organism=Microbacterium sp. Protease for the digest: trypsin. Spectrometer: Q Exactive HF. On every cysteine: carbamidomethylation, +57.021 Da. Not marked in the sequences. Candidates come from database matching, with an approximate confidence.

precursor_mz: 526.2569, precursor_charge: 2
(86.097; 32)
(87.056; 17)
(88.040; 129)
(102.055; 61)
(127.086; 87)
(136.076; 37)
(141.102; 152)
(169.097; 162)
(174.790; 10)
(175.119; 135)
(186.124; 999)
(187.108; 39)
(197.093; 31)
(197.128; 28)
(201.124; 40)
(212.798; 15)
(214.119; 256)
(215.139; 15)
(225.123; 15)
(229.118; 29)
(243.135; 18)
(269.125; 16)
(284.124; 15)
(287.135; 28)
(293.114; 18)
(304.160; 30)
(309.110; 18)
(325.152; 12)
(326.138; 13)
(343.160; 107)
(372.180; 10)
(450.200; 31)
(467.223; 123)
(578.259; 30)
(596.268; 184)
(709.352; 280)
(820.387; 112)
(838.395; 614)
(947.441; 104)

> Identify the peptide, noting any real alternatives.
NVEIEYER
Confidence in the match: 99%

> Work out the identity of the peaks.
m/z 175.119: y1
m/z 304.160: y2
m/z 467.223: y3
m/z 596.268: y4
m/z 709.352: y5
m/z 838.395: y6
m/z 214.119: b2
m/z 343.160: b3
m/z 287.135: y2-NH3
m/z 450.200: y3-NH3
m/z 578.259: y4-H2O
m/z 820.387: y6-H2O
m/z 197.093: b2-NH3
m/z 325.152: b3-H2O
m/z 326.138: b3-NH3
m/z 87.056: a1
m/z 186.124: a2
m/z 201.124: int(VE-CO)
m/z 215.139: int(EI-CO)
m/z 225.123: int(EI-H2O)
m/z 229.118: int(VE)
m/z 243.135: int(EI)
m/z 293.114: int(EY)
m/z 372.180: int(EIE)
m/z 86.097: Imm-L/I
m/z 102.055: Imm-E
m/z 136.076: Imm-Y

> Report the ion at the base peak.
At m/z 186.124: a2, corresponding to the first 2 residues (NV), charge 1+, minus CO.

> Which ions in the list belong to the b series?
b2 and b3.

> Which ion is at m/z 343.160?
m/z 343.160, ion b3, the first 3 residues (NVE), charge 1+.

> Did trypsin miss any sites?
None present.